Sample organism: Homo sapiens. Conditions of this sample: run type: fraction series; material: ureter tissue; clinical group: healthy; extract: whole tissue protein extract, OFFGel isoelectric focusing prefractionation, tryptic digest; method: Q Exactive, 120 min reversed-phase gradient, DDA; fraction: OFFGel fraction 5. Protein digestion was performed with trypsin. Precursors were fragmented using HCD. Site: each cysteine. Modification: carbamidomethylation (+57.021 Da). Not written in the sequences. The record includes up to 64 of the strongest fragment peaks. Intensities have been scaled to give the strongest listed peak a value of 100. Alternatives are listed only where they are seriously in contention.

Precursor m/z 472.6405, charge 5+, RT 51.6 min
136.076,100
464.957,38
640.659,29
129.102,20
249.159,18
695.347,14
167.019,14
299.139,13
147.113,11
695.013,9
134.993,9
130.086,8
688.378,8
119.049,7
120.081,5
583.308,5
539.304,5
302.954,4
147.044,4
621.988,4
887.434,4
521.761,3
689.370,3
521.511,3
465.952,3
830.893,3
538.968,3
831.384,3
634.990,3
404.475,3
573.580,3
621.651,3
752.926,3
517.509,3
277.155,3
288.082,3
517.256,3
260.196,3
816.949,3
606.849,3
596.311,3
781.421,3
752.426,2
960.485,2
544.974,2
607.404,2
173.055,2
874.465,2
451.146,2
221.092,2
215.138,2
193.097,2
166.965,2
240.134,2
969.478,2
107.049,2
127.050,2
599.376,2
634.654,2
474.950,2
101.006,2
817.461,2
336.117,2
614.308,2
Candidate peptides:
1. LYYGDDEKYFRKPYNFLK [99%]
PTMs: none; Theoretical neutral mass: 2358.1685 Da; From protein: Complement component C8 alpha chain (C8A, P07357); Measured neutral mass: 2358.166 Da; Order not fixed by the main ion series: L1-Y2, F10-K12, P13-F16
Identified fragments:
| m/z | ion |
|---|---|
| 147.113 | y1 |
| 260.196 | y2 |
| 781.421 | y6 |
| 606.849 | y9++ |
| 688.378 | y10++ |
| 752.426 | y11++ |
| 816.949 | y12++ |
| 544.974 | y12+++ |
| 874.465 | y13++ |
| 583.308 | y13+++ |
| 621.651 | y14+++ |
| 960.485 | y15++ |
| 640.659 | y15+++ |
| 695.013 | y16+++ |
| 277.155 | b2 |
| 129.102 | y1-H2O |
| 130.086 | y1-NH3 |
| 249.159 | a2 |
| 173.055 | int. GD |
| 193.097 | int. YG-CO |
| 221.092 | int. YG |
| 288.082 | int. GDD |
| 336.117 | int. YGD |
| 451.146 | int. YGDD |
| 120.081 | F immonium |
| 136.076 | Y immonium |
| 621.988 | y14+++ M+1 |
| 695.347 | y16+++ M+1 |
| 752.926 | y11++ M+1 |